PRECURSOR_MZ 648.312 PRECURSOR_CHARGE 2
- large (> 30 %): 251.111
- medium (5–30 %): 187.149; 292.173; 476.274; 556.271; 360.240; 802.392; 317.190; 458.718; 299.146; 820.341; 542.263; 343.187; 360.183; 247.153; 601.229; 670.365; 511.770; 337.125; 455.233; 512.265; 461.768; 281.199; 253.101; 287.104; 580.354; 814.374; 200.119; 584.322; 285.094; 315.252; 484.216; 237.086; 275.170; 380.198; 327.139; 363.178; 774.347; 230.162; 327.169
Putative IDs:
* DYSKYYKTID: uncertain
Ion assignments:
ion	m/z
y4	476.274
y6	802.392
b6	820.341

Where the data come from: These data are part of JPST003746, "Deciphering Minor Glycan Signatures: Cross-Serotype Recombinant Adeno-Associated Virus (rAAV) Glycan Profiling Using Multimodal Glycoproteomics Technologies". The study profiles minor glycan signatures in recombinant adeno-associated virus preparations across serotypes using lectin microarrays and LC-MS/MS glycoproteomics. Runs compare Urtica dioica lectin (UDA) single-step protein-level enrichment with UDA protein/glycopeptide dual enrichment around Asp-N digestion, on vectors of different serotypes including empty capsids. Sample conditions: organism: adeno-associated virus (recombinant vector); strain: AAV serotype 5; material: purified recombinant AAV vector preparation. Cleaved with Asp-N. Instrument of acquisition: timsTOF fleX MALDI-2.